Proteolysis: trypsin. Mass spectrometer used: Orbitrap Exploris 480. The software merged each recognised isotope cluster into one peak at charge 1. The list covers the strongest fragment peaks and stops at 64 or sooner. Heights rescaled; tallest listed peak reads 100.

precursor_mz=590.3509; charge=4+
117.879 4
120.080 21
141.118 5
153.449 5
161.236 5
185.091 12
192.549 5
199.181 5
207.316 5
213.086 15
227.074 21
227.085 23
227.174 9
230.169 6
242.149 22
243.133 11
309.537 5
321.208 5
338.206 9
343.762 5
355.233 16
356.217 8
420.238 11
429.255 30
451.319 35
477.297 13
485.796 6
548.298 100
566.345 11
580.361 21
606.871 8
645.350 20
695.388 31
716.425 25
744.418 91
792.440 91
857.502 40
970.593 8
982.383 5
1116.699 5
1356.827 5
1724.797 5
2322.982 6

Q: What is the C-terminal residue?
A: Lysine, K.

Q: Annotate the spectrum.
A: 451.32 is y1 +K(tmtpro), 580.36 is y2 +E, 695.39 is y3 +D, 792.44 is y4 +P, 420.24 is b1 +(tmtpro)-D, 548.30 is b2 +Q, 645.35 is b3 +P, 744.42 is b4 +V, 857.50 is b5 +I, 970.59 is b6 +L, 716.43 is a4, 185.09 is internal PD-CO, 199.18 is internal IL-CO, 213.09 is internal PD, 227.17 is internal IL, 242.15 is internal LQ, 243.13 is internal LE, 338.21 is internal LLE-H2O, 355.23 is internal ILQ, 356.22 is internal LLE

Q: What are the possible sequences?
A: (tmtpro)-DQPVILQLLEIPDEK(tmtpro) 0.99

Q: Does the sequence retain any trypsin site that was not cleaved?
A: There are none.

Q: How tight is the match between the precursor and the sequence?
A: Computed m/z 590.3499, giving +1.8 ppm error.

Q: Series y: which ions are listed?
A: y1, y2, y3 and y4.